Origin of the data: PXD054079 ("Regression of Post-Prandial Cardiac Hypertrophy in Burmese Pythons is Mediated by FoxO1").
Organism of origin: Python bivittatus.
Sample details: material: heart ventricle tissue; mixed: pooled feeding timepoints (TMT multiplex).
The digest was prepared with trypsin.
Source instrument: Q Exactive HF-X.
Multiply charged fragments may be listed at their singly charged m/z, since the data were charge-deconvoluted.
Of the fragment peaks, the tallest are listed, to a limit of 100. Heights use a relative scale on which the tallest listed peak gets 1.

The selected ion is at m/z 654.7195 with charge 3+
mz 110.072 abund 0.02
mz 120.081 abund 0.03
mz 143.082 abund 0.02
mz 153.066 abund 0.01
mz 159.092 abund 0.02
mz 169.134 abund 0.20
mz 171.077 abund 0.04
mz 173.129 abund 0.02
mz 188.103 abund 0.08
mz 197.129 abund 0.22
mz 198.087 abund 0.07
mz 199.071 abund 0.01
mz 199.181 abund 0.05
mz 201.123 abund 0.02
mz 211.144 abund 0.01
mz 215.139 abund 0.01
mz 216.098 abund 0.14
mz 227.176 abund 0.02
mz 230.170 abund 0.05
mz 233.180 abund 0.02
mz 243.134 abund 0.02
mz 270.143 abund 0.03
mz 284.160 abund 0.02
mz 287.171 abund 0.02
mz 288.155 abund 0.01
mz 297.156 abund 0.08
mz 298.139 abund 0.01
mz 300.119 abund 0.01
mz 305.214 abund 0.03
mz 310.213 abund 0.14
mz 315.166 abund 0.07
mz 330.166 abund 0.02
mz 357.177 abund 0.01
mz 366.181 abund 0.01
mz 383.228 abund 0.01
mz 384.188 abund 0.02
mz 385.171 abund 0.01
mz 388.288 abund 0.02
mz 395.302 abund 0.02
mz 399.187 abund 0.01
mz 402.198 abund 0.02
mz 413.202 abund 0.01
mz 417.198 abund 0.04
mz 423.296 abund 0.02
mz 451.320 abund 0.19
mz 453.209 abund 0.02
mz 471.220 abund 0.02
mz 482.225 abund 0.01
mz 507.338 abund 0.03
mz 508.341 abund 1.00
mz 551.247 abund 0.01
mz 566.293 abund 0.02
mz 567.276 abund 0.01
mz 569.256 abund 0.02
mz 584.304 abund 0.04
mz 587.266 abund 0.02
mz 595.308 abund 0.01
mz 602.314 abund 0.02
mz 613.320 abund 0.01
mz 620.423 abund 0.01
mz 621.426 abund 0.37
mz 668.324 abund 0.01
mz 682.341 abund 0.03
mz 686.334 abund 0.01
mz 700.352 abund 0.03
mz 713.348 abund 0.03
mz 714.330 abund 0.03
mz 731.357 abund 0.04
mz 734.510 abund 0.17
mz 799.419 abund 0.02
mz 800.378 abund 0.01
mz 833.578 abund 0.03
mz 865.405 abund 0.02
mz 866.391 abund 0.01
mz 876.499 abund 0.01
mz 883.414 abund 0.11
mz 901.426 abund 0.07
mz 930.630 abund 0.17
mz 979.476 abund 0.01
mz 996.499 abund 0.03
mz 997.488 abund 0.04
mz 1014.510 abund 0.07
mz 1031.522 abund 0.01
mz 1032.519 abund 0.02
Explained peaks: 451.320 = y1+ +K[TMTpro] | 508.341 = y2+ +G | 621.426 = y3+ +L | 734.510 = y4+ +L | 833.578 = y5+ +V | 930.630 = y6+ +P | 216.098 = b2+ +NT | 315.166 = b3+ +V | 402.198 = b4+ +S | 602.314 = b6+ +SL | 731.357 = b7+ +E | 1032.519 = b10+ +STL | 198.087 = b2-H2O+ | 199.071 = b2-NH3+ | 297.156 = b3-H2O+ | 298.139 = b3-NH3+ | 384.188 = b4-H2O+ | 385.171 = b4-NH3+ | 471.220 = b5-H2O+ | 584.304 = b6-H2O+ | 713.348 = b7-H2O+ | 714.330 = b7-NH3+ | 800.378 = b8-H2O+ | 901.426 = b9-H2O+ | 1014.510 = b10-H2O+ | 188.103 = a2+ | 287.171 = a3+ | 169.134 = internal-PV-CO | 173.129 = internal-TV-CO | 197.129 = internal-PV | 199.181 = internal-LL-CO | 201.123 = internal-TV | 211.144 = internal-LP | 215.139 = internal-TL | 227.176 = internal-LL | 243.134 = internal-LE | 270.143 = internal-TVS-H2O | 288.155 = internal-TVS | 310.213 = internal-LPV | 330.166 = internal-SLE | 417.198 = internal-SSLE | 423.296 = internal-LPVL | 305.214 = tag ion
Peptide: NTVSSLESTLPVLLGK[TMTpro], 99%
Modifications: a TMTpro tag on K16
Theoretical neutral mass: 1961.1369 Da
Share of listed intensity explained: 81%
Protein match: Laminin subunit alpha-5 (LOC103055002, A0A9F2R8Z5)
Location: 1028-1043
Organism: Python bivittatus